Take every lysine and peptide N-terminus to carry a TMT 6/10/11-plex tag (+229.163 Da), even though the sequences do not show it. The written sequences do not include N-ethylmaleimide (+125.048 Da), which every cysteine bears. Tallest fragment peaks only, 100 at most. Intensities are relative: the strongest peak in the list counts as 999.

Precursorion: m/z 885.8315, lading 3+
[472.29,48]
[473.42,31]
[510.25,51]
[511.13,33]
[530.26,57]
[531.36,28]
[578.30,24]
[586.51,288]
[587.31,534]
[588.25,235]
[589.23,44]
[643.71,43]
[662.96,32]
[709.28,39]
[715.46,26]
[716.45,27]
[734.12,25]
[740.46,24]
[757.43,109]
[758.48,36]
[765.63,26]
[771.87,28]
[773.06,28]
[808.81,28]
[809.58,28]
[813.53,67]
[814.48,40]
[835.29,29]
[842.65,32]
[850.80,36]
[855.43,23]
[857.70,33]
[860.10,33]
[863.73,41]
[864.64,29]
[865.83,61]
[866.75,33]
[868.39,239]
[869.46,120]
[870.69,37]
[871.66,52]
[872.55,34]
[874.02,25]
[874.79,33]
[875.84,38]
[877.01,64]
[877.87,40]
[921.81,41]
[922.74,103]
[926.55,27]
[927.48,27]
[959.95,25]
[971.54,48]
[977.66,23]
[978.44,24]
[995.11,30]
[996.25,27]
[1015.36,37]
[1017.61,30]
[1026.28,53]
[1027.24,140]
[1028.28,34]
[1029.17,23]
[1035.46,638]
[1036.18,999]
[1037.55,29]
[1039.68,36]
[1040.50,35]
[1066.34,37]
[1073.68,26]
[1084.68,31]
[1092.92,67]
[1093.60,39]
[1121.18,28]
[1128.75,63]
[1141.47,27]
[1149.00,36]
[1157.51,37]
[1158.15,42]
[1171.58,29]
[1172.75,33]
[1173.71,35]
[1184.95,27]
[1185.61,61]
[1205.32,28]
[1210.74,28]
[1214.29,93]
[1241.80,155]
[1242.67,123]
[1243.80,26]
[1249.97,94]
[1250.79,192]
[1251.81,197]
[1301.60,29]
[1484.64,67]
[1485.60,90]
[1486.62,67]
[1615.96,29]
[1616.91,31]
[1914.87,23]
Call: IEDPEINSIEDVKEGQLLR (99%)
Modifications: only the fixed ones
Precursor mass error: +7.3 ppm
Explained intensity: 28%
Fragment ions:
586.51,y5
715.46,y6
1615.96,y12
472.29,b2
587.31,b3
813.53,b5
926.55,b6
1484.64,b11
1035.46,y16^2+ or b14^2+
588.25,b3 isotope
814.48,b5 isotope
1616.91,y12 isotope

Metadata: The sample under study is from Mus musculus. Proteolytic enzyme: trypsin. The instrument was LTQ Orbitrap Velos, and the fragmentation method was CID. The fragment scans are low resolution (about ±0.5 m/z).